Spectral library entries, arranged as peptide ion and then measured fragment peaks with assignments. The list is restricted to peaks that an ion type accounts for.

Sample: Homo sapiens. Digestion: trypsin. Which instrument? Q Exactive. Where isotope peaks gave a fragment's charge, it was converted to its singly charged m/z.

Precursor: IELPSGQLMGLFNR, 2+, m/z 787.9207
157.096 2 int PS-CO
171.112 1 int GL
175.118 2 y1+
183.148 2 int LP-CO
185.091 1 int PS
211.143 2 int LP
215.139 10 a2+
242.150 2 int QL
243.133 28 b2+
356.217 1 b3+
370.174 5 int PSGQ
436.226 2 y3+
601.804 2 y11-NH3++
606.337 9 y5+
737.372 8 y6+
850.460 9 y7+
1035.539 5 y9+
1105.541 2 y10-NH3+
1122.568 9 y10+
1202.606 2 y11-NH3+
1219.621 100 y11+
1332.713 15 y12+
How sure: very strong